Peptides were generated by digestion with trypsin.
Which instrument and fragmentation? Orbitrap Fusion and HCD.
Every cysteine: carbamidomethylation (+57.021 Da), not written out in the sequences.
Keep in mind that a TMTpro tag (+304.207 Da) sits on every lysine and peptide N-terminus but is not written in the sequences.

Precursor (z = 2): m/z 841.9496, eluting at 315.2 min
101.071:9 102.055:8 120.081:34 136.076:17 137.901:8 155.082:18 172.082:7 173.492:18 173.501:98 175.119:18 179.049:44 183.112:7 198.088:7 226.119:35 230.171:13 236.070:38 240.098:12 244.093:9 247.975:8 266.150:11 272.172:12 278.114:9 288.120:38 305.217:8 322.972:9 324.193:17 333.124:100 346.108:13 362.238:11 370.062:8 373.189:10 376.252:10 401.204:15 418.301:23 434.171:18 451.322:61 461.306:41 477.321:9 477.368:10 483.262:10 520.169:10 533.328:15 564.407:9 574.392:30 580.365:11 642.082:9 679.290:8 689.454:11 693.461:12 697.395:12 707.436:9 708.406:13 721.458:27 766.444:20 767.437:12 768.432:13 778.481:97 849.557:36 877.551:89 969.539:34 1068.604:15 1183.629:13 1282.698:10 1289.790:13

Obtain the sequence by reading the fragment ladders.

The precursor at m/z 841.9496, charge 2+, has a neutral mass of 1681.885 Da.

y ladder as read from the C-terminus, with water plus a proton (19.018) as the base:
y1 179.049: +160.031 = C(+57.02)
y2 236.070: +57.021 = G
y3 333.124: +97.054 = P
y4 434.171: +101.047 = T
Step from the last y ion to MH+: 1248.72 = a stretch of undetermined residues

The b series goes from the N-terminus, and its starting value is a proton (1.007):
b1 362.238: +361.231 = G with the terminal +304.21
b2 461.306: +99.068 = V
b3 574.392: +113.086 = L/I
b4 721.458: +147.066 = F
b5 778.481: +57.023 = G
b6 877.551: +99.070 = V

Joining the ladders at b 877.551 and y 434.171: 372.18 = maybe W + W

Reading, N- to C-terminus: GVLFGV(372.18 Da)TPGC (unresolved stretches are given as masses). L stands for leucine or isoleucine, which have the same mass.

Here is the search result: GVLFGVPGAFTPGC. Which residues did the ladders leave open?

372.18 Da is PGAF, whose residues add up to 372.180.
The peptide's calculated mass is 1681.882 Da.

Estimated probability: 99%
Explained peaks: 120.08 = immonium F; 179.05 = y1; 226.12 = internal PGA; 236.07 = y2; 305.22 = cleaved tag; 333.12 = y3; 362.24 = b1; 373.19 = internal PGAF; 434.17 = y4; 461.31 = b2; 574.39 = b3; 693.46 = a4; 721.46 = b4; 778.48 = b5; 849.56 = a6; 877.55 = b6